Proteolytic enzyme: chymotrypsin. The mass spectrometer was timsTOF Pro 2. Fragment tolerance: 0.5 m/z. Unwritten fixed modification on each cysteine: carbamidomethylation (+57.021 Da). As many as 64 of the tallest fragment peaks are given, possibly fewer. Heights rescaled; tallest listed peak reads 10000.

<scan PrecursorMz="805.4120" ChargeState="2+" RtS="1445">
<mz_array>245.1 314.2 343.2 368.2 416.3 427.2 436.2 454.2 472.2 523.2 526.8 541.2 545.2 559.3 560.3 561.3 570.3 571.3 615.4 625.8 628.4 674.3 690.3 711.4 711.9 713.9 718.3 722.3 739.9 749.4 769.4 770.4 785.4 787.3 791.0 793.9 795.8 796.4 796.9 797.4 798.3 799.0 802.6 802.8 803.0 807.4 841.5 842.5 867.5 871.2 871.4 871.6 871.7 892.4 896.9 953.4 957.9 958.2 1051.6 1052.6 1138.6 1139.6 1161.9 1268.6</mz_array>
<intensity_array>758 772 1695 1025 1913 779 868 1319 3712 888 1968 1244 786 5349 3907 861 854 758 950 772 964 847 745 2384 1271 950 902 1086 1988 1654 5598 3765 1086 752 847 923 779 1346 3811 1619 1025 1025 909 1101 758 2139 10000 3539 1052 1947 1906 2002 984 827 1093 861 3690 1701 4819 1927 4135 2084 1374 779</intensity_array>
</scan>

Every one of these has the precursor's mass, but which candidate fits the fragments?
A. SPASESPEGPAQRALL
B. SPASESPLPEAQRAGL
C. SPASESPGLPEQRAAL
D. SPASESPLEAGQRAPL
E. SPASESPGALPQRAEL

(B)
Matched b and y ions: 9 for A, 11 for B, 7 for C, 8 for D and 7 for E.

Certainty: 99%
Explained peaks: 841.5 y8, 769.4 b8, 559.3 b6, 1051.6 y10, 1138.6 y11, 472.2 b5, 842.5 y8 M+1, 711.4 b14++, 1139.6 y11 M+1, 739.9 b15++, 1052.6 y10 M+1, 416.3 y4, 343.2 b4, 796.4 parent-H2O++, 454.2 b5-H2O, 541.2 b6-H2O, 628.4 a7, 615.4 y6